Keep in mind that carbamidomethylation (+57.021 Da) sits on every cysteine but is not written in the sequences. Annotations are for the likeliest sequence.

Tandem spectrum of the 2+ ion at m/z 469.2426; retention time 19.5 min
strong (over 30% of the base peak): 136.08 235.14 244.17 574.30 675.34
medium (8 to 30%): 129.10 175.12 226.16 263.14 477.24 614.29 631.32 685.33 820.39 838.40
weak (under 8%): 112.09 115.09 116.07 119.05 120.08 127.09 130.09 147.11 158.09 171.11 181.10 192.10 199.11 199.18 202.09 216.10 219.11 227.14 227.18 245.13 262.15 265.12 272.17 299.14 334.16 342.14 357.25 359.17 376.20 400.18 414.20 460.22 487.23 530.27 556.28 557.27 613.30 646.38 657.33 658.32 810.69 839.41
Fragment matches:
m/z 136.08: imm Y
m/z 574.30: y5
m/z 235.14: a2
m/z 675.34: y6
m/z 263.14: b2
m/z 477.24: y4
m/z 175.12: y1
m/z 657.33: y6-H2O
m/z 376.20: y3
m/z 265.12: internal YT
m/z 557.27: y5-NH3
m/z 171.11: internal TP-CO
m/z 181.10: internal TP-H2O
m/z 359.17: y3-NH3
m/z 262.15: y2
m/z 556.28: y5-H2O
m/z 158.09: y1-NH3
m/z 199.11: internal TP
m/z 658.32: b6-H2O
m/z 460.22: y4-NH3
m/z 112.09: imm R-NH3
m/z 400.18: internal PTNS
m/z 216.10: internal TN
m/z 414.20: internal TPTN
Top hit: VYTPTNSR
Confidence in the match: 99%
Modifications: none
Molecular formula: C40H64N12O14
Calculated mass: 936.4665 Da
Error: +4.4 ppm
Bonds covered: 6 of 7
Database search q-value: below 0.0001
From protein: Probable endolytic peptidoglycan transglycosylase RlpA (rlpA, A0A0B7H2L3)
Protein positions: 297-304
Measured neutral mass: 936.471 Da

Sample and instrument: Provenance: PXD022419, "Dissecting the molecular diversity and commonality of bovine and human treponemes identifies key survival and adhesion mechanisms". Experimental condition: material: cell pellet. Peptides were produced with trypsin as the protease. Instrument | Q Exactive.